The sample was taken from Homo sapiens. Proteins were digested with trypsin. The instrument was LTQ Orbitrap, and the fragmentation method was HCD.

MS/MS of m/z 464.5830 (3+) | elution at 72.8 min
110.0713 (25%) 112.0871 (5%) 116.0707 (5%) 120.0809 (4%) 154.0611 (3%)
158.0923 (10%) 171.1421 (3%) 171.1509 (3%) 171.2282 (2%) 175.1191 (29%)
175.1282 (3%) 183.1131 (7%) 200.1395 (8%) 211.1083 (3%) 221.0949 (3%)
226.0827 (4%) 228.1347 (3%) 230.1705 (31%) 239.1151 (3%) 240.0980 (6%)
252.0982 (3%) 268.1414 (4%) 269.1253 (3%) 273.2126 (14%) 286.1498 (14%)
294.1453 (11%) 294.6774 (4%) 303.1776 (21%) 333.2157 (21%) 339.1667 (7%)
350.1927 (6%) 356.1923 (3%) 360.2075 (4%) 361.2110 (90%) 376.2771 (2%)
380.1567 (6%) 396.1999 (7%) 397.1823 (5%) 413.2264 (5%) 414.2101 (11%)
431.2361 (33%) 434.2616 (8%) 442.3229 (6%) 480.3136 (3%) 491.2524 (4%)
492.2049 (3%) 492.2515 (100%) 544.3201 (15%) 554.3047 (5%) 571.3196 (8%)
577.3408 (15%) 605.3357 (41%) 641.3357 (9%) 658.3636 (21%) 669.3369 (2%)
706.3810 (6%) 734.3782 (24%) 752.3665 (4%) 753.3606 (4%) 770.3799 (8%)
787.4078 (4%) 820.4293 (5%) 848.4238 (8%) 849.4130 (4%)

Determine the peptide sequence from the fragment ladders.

The precursor at m/z 464.5830, charge 3+, has a neutral mass of 1390.727 Da.

Start at 19.018 (water plus a proton) and follow the y series from the C-terminus:
y1 175.1191: +156.1013 = R
y2 303.1776: +128.0585 = Q
y3 431.2361: +128.0585 = Q
y4 544.3201: +113.0840 = L/I
y5 658.3636: +114.0435 = N
y6 787.4078: +129.0442 = E
Remaining mass between the last y ion and MH+: 604.33 = a stretch of undetermined residues

b series | from N-terminus | start H+ (1.007):
b1 361.2110: +360.2037 = M with the terminal +229.16
b2 492.2515: +131.0405 = M
b3 605.3357: +113.0842 = L/I
b4 734.3782: +129.0425 = E
b5 848.4238: +114.0456 = N

Peptide match (tmt)-MMLENLQQR; calc. mass 1390.726 Da. Caveat: nothing in these steps tells L from I.

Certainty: 99%
Explained peaks: 112.09: R-NH3 immonium | 158.09: y1-NH3 | 175.12: y1 | 200.14: int(NL-CO) | 228.13: int(NL) | 230.17: whole tag | 286.15: y2-NH3 | 303.18: y2 | 333.22: a1 | 356.19: int(NLQ) | 361.21: b1 | 413.23: y3-H2O | 414.21: y3-NH3 | 431.24: y3 | 492.25: b2 | 544.32: y4 | 577.34: a3 | 605.34: b3 | 641.34: y5-NH3 | 658.36: y5 | 706.38: a4 | 734.38: b4 | 770.38: y6-NH3 | 787.41: y6 | 820.43: a5 | 848.42: b5